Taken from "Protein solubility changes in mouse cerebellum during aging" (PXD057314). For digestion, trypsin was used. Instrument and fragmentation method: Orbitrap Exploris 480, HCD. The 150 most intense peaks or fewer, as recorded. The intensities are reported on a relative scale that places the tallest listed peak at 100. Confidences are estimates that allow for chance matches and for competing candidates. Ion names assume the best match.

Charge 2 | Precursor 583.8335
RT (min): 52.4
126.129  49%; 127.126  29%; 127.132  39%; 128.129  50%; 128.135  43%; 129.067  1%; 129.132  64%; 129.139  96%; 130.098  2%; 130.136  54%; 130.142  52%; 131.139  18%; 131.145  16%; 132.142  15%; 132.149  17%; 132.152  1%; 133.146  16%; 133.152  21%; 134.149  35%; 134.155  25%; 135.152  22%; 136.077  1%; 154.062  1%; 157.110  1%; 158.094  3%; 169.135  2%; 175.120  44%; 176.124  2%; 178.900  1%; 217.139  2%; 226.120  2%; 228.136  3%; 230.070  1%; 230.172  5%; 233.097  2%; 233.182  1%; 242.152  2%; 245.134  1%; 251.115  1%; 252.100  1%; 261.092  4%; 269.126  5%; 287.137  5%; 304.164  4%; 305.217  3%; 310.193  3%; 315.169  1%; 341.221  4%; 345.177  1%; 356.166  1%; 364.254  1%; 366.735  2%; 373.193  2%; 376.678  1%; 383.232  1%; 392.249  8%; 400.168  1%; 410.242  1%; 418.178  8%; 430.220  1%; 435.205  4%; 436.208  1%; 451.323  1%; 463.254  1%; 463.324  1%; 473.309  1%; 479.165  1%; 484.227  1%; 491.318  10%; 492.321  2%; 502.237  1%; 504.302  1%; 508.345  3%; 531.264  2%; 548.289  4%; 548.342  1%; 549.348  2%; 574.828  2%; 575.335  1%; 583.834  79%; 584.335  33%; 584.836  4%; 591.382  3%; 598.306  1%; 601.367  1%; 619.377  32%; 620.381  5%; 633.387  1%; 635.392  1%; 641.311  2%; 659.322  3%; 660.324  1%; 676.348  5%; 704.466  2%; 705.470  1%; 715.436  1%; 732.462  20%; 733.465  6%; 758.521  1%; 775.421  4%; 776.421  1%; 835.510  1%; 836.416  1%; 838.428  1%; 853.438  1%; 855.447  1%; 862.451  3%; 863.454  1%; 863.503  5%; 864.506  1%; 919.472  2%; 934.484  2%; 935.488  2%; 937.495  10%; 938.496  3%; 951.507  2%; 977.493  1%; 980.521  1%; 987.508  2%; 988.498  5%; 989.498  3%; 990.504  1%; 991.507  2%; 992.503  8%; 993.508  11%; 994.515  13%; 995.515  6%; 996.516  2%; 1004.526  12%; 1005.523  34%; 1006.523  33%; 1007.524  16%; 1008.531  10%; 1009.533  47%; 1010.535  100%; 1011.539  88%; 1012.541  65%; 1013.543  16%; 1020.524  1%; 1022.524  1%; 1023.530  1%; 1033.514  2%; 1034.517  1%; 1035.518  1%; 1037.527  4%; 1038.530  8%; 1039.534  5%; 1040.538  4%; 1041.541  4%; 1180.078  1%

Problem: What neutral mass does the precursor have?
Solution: First m/z − 1.00728, then × 2: 1165.652 Da.

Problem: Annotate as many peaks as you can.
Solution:
ion	m/z
y1	175.120
y2	304.164
y3	435.205
y4	548.289
y5	676.348
y6	775.421
b1	392.249
b2	491.318
b3	619.377
b4	732.462
b5	863.503
y1-18	157.110
y1-17	158.094
y2-17	287.137
y3-17	418.178
y4-17	531.264
y5-17	659.322
b2-18	473.309
b3-18	601.367
b4-17	715.436
a1	364.254
a2	463.324
a3	591.382
a4	704.466
a5	835.510
precursor-18(2+)	574.828
precursor(2+)	583.834
internal-VQL	341.221
internal-QLM	373.193
internal-QLME	502.237
whole tag	305.217
reporter	126.129
reporter	127.126
reporter	127.132
reporter	128.129
reporter	128.135
reporter	129.132
reporter	129.139
reporter	130.136
reporter	130.142
reporter	131.139
reporter	131.145
reporter	132.142
reporter	132.149
reporter	132.152
reporter	133.146
reporter	133.152
reporter	134.149
reporter	134.155
reporter	135.152
y1 M+1	176.124
y3 M+1	436.208
b2 M+1	492.321
precursor-18(2+) M+1	575.335
precursor(2+) M+1	584.335
precursor(2+) M+2	584.836
b3 M+1	620.381
y5-17 M+1	660.324
a4 M+1	705.470
b4 M+1	733.465
y6 M+1	776.421
b5 M+1	864.506

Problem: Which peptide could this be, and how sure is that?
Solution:
1. [TMTpro]-SVQLMER (prob. 0.99)

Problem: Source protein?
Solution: Complement C3 (C3, P01027), residues 671 to 677.

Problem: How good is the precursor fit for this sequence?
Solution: theoretical_mz=583.8298; error=+6.4 ppm.